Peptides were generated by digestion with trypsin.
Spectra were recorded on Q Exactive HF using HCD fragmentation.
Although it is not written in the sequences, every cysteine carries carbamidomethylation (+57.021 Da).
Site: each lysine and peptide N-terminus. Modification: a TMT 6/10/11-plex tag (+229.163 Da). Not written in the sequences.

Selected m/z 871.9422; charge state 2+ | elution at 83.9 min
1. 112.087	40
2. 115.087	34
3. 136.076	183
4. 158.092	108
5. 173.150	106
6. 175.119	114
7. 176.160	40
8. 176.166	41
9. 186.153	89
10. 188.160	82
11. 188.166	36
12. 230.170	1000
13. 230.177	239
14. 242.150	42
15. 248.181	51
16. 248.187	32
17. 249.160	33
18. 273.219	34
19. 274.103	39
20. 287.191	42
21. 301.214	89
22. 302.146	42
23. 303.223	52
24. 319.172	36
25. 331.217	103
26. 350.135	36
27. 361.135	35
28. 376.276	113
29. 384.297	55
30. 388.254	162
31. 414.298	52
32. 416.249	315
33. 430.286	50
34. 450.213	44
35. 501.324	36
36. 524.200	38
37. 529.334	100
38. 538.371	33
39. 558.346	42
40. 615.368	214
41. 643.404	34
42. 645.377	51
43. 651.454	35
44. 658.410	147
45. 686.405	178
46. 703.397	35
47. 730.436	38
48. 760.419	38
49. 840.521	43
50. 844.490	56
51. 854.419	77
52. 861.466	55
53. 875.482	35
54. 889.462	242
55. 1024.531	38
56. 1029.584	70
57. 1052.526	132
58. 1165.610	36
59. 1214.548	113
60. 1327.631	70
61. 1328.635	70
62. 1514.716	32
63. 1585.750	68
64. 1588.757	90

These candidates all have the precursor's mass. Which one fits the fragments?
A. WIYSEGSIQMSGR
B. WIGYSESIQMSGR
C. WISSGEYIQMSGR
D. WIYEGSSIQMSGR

C

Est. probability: 99%
Annotated peaks: imm R-NH3 112.09 | imm Y 136.08 | y1-NH3 158.09 | y1 175.12 | intact tag 230.17 | int. SGE 274.10 | y3-NH3 302.15 | y3 319.17 | int. GEY 350.14 | int. SSGE 361.14 | a1 388.25 | b1 416.25 | y4 450.21 | b2 529.33 | b4 703.40 | b5 760.42 | y7 854.42 | a6 861.47 | b6 889.46 | a7 1024.53 | b7 1052.53 | b8 1165.61 | y11 1214.55 | y12 1327.63 | y12 13C 1328.64